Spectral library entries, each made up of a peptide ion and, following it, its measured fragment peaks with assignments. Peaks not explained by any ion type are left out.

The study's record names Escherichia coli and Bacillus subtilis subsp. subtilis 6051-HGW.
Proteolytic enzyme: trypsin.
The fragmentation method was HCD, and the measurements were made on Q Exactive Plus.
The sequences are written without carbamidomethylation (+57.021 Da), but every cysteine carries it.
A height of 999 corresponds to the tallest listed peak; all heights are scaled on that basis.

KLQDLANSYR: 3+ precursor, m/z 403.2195
60.045, 34 <Imm-S>; 84.045, 38 <Imm-Q-NH3>; 84.081, 297 <Imm-K-NH3>; 86.097, 999 <Imm-L/I>; 87.056, 155 <Imm-N>
88.040, 34 <Imm-D>; 136.076, 162 <Imm-Y>; 158.092, 40 <y1-NH3>; 175.119, 188 <y1>; 242.186, 29 <b2>
338.181, 118 <y2>; 357.176, 102 <LQD internal>; 370.242, 33 <b3>; 425.214, 185 <y3>; 485.271, 273 <b4>
522.232, 111 <y4-NH3>; 539.257, 250 <y4>
Confidence in the match: almost certain

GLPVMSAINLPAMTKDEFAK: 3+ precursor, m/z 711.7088
147.113, 146 <y1>; 169.133, 834 <PV-CO internal>; 171.113, 41 <b2>; 197.128, 493 <PV internal>; 228.135, 140 <IN internal>
268.166, 144 <b3>; 290.117, 68 <MSA internal>; 299.173, 52 <AIN internal>; 494.260, 57 <y4>; 569.282, 353 <y10^2>
599.320, 71 <PVMSAI internal>; 625.828, 47 <y11^2>; 655.007, 79 <y18^3>; 655.345, 144 <y18^3 iso1>; 682.844, 66 <y12^2>
774.919, 42 <y14^2>; 818.427, 199 <y15^2>; 838.432, 78 <y7>; 883.941, 326 <y16^2>; 969.471, 48 <y8>
1137.560, 999 <y10>; 1250.638, 61 <y11>; 1364.697, 159 <y12>
Confidence in the match: almost certain

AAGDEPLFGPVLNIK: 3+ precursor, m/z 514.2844
115.087, 199 <a2>; 120.081, 999 <Imm-F>; 127.086, 105 <GP-CO internal>; 129.102, 156 <y1-H2O>; 130.086, 82 <y1-NH3>
143.082, 153 <b2>; 147.112, 125 <y1>; 155.081, 74 <GP internal>; 169.133, 88 <PV-CO internal>; 183.149, 121 <PL-CO internal>
197.128, 70 <PV internal>; 211.144, 121 <PL internal>; 227.102, 42 <EP internal>; 228.134, 42 <LN internal>; 254.150, 41 <GPV internal>
260.196, 41 <y2>; 315.129, 45 <b4>; 342.225, 347 <y6^2>; 357.214, 37 <y3-NH3>; 374.241, 114 <y3>
424.256, 39 <PVLN internal>; 426.164, 40 <b5-H2O>; 444.173, 125 <b5>; 487.323, 270 <y4>; 541.225, 91 <b6>
549.340, 43 <y10^2>; 586.392, 188 <y5>; 654.312, 128 <b7>; 683.447, 268 <y6>; 740.465, 321 <y7>
887.533, 243 <y8>
Confidence in the match: almost certain